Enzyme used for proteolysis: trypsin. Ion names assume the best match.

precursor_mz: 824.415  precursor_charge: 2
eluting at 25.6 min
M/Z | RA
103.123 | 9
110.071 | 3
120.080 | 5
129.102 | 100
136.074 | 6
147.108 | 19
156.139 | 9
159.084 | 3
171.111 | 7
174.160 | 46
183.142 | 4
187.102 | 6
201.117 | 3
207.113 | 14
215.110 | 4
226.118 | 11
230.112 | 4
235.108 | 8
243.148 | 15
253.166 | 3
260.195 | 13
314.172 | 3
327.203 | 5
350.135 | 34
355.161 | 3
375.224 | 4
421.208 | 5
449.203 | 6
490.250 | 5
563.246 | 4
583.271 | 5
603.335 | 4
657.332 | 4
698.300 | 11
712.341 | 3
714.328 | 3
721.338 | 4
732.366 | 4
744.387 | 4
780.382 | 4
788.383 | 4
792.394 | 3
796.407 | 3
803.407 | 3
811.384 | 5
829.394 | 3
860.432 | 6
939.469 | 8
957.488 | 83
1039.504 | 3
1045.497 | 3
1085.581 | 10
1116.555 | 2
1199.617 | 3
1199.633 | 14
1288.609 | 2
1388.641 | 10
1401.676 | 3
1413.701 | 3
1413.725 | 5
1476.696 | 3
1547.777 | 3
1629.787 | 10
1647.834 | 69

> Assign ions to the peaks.
260.195 is y2, 375.224 is y3, 490.250 is y4, 603.335 is y5, 803.407 is y7, 860.432 is y8, 957.488 is y9, 1085.581 is y10, 1199.633 is y11, 1413.725 is y13, 235.108 is b2, 350.135 is b3, 449.203 is b4, 563.246 is b5, 788.383 is b7, 1045.497 is b10, 1388.641 is b13, 129.102 is y1-H2O, 939.469 is y9-H2O, 207.113 is a2, 421.208 is a4, 226.118 is int. PGA, 314.172 is int. AEI, 355.161 is int. PGAE, 583.271 is int. PGAEID, 120.080 is imm F

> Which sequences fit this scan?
{"SFDVNKPGAEIDDLK": "99%"}